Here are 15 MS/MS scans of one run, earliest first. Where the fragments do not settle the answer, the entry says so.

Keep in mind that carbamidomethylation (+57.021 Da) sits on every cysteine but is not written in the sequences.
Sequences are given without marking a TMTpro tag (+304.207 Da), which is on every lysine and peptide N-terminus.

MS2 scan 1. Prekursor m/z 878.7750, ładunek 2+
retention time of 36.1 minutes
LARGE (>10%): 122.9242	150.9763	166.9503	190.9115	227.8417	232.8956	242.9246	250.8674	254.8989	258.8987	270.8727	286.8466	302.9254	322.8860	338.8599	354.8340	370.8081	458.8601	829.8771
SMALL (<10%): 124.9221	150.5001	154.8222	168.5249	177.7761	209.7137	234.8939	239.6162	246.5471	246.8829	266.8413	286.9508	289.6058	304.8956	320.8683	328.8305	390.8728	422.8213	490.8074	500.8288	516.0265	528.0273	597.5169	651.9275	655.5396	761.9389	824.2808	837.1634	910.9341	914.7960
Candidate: unknown

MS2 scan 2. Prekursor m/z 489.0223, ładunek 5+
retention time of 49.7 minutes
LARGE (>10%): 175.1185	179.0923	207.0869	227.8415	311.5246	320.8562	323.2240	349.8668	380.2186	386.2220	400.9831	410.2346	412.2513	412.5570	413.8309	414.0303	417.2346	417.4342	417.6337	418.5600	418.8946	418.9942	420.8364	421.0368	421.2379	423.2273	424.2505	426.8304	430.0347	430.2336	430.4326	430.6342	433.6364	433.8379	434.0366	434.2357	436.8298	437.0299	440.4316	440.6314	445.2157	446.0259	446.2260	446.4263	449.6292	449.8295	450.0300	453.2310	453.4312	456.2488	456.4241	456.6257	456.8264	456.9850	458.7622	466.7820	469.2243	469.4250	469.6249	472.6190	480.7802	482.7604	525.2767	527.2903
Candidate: none found

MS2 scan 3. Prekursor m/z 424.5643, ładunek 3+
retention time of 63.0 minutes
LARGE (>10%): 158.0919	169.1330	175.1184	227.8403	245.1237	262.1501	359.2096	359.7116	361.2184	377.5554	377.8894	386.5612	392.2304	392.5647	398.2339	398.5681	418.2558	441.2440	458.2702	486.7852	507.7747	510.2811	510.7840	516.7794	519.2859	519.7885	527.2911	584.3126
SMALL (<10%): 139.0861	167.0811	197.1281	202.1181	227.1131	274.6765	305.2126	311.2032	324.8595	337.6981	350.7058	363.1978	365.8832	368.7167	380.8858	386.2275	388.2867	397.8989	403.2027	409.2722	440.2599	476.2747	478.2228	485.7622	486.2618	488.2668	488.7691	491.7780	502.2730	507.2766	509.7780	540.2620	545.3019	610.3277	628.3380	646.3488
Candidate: unidentified

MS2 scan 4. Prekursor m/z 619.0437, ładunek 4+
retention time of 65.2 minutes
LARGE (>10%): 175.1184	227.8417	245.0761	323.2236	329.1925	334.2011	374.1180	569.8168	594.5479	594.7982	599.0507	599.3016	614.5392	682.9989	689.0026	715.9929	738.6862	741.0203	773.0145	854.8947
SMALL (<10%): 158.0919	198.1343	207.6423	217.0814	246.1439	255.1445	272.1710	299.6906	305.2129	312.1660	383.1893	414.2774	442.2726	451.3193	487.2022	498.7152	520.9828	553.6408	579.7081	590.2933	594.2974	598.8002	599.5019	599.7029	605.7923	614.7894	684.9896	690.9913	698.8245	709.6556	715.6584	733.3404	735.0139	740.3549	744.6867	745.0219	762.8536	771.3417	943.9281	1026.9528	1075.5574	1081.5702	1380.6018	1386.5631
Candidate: no reliable match

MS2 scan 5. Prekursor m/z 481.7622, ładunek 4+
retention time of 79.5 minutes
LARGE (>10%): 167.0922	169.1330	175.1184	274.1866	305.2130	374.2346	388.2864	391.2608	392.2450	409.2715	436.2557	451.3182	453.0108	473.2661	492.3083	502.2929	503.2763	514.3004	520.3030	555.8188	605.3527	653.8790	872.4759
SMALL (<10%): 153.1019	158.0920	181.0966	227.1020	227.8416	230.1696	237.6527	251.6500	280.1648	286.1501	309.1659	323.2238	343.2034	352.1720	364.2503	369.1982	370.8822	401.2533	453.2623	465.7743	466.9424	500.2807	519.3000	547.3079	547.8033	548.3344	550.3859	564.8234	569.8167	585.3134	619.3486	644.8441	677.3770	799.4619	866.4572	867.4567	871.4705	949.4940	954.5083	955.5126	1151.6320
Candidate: no reliable match

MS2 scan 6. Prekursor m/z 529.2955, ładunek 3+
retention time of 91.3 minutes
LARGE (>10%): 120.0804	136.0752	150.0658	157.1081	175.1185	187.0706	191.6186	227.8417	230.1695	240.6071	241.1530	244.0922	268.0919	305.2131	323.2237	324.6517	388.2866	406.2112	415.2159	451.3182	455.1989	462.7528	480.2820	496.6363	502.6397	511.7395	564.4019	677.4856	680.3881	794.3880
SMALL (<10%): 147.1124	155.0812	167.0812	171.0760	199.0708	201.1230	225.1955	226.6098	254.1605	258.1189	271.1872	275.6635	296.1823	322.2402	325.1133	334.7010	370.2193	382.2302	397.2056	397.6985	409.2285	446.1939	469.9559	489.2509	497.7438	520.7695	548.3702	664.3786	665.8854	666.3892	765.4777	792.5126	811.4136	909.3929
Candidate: ECEADLLK
Match confidence: medium
Marked peaks: 305.2131 tag ion; 451.3182 y1; 564.4019 y2; 677.4856 y3; 792.5126 y4; 909.3929 b5

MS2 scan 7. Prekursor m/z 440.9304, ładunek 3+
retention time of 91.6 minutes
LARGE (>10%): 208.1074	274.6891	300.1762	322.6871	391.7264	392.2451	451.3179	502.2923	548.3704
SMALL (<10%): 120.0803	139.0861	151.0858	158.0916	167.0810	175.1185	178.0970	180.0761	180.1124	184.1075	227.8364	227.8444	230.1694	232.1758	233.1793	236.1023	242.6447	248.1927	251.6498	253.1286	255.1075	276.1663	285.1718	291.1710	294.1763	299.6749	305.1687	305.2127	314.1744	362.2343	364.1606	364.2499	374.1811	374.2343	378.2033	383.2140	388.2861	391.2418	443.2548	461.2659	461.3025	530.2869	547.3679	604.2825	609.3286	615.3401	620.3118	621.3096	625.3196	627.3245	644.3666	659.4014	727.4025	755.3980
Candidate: no peptide assigned

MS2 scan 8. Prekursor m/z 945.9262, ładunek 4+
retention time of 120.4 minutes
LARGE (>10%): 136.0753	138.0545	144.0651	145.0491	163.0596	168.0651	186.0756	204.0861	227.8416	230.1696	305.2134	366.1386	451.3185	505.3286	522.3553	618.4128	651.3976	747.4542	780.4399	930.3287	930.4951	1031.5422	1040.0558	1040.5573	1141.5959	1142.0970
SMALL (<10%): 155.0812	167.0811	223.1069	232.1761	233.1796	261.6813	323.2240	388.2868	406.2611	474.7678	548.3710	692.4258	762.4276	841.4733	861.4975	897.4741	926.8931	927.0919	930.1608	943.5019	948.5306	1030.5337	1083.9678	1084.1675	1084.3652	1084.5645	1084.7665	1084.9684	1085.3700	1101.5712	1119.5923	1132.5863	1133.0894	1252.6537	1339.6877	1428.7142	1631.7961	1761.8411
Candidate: unidentified

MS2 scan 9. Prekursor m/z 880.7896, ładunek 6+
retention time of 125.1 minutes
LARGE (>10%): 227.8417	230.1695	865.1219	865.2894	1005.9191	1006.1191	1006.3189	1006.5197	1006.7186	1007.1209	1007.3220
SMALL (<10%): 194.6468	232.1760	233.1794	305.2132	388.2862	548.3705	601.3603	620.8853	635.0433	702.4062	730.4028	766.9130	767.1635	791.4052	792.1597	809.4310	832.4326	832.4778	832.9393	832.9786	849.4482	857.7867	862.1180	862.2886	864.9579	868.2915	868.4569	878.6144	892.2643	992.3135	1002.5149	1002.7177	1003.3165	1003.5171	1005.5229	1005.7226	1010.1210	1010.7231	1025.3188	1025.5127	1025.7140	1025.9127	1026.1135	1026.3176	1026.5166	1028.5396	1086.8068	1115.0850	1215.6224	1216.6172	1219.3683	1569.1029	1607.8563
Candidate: unassigned

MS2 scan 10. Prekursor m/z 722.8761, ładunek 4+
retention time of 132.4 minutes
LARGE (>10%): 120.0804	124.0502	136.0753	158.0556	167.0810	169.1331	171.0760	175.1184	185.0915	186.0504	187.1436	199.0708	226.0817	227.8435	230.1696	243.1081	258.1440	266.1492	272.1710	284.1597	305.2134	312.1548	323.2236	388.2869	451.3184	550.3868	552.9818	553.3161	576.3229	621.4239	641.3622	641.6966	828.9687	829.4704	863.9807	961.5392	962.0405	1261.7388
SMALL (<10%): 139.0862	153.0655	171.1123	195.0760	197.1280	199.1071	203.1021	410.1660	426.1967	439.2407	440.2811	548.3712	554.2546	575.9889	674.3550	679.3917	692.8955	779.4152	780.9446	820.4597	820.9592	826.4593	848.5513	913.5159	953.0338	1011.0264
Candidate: unknown

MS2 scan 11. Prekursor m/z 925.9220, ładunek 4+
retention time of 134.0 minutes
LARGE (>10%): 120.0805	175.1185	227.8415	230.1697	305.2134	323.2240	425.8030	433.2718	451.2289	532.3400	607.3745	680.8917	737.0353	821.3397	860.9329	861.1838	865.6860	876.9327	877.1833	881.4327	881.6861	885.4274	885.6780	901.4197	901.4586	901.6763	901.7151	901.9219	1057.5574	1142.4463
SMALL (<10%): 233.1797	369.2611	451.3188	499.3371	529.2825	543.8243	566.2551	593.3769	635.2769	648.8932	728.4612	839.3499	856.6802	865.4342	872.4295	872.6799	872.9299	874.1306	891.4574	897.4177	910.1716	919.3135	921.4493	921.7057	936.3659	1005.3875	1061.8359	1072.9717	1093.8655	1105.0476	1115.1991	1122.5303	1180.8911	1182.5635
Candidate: no peptide assigned

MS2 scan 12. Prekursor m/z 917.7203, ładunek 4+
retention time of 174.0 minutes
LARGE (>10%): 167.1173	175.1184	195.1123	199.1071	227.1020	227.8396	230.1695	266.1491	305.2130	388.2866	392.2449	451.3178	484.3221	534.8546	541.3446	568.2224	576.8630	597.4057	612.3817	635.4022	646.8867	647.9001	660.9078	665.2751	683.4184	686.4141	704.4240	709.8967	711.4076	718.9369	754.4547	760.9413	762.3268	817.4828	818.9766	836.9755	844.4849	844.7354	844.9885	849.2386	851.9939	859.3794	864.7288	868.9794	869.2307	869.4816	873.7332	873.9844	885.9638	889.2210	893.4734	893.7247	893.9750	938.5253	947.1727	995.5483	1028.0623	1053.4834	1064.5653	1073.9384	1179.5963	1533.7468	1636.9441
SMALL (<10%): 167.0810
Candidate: none found

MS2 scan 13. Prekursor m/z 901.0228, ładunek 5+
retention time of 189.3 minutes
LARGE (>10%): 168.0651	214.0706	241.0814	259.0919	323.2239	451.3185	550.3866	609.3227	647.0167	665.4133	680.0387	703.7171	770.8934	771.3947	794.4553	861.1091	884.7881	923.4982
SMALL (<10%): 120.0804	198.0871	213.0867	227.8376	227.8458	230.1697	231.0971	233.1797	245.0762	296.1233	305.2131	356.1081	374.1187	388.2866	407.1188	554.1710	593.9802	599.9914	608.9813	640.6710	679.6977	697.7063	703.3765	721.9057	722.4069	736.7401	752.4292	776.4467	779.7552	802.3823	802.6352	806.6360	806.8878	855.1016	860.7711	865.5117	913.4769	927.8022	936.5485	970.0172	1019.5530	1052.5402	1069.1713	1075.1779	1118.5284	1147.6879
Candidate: unidentified

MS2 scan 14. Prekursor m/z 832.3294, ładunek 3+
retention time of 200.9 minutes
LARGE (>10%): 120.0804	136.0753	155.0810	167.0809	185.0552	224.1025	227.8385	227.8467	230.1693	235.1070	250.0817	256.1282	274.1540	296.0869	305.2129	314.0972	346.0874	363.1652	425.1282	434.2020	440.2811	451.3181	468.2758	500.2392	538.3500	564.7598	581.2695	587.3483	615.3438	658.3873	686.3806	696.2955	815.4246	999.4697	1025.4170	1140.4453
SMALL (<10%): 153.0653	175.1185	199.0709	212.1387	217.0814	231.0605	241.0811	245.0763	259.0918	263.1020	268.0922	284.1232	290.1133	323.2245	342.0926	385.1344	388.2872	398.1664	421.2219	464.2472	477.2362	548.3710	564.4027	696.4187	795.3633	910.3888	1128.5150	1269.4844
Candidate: no peptide assigned

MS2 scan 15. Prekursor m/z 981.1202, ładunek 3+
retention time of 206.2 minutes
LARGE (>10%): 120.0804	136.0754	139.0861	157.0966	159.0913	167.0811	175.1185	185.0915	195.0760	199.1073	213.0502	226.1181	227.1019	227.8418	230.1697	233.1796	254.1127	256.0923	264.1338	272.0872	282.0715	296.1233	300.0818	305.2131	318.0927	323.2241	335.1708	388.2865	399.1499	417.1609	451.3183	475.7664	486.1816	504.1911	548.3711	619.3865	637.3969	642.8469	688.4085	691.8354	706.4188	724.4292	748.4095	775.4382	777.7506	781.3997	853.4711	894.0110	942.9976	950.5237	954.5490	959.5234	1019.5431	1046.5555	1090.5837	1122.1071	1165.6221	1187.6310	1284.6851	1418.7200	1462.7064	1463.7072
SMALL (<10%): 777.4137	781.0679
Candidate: unidentified

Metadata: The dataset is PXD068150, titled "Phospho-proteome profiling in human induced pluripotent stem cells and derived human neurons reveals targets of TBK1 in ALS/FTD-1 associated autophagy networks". The biological source of the sample is Homo sapiens. Experimental condition: method: TMTpro 18-plex, Orbitrap HCD MS2. Digestion: trypsin. The method of fragmentation was HCD.